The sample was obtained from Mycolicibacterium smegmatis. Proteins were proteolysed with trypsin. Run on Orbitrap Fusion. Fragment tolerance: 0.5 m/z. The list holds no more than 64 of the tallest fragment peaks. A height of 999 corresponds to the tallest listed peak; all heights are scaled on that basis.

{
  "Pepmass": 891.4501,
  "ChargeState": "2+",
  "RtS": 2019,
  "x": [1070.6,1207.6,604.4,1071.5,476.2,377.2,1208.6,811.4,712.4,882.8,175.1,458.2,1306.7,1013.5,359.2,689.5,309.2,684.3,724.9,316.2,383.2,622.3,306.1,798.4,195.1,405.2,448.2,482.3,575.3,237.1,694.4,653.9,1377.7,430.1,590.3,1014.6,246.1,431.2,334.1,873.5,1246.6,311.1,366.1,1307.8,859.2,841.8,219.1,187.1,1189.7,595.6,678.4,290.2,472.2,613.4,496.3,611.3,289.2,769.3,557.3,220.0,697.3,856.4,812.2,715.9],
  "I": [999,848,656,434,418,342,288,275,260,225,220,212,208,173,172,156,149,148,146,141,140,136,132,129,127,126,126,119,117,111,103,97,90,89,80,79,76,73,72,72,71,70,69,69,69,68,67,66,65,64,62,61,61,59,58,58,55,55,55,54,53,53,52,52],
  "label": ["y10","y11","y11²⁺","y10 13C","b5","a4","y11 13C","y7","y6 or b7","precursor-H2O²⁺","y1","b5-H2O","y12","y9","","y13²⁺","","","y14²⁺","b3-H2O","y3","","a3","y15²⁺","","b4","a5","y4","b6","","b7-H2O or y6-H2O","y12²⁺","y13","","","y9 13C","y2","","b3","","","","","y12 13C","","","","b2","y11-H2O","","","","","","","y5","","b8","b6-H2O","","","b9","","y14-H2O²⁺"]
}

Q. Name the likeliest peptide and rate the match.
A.
- VSFAAVHGSDVTEVHAR (confidence 0.99)

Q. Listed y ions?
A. y1, y2, y3, y4, y5, y7, y9, y10, y11, y12, y13, y14 and y15.

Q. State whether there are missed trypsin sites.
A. No missed cleavages.

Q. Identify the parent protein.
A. Linear gramicidin synthetase subunit D (mps2, Q3L891), residues 2108 to 2124.

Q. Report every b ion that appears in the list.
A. b2, b3, b4, b5, b6, b8 and b9.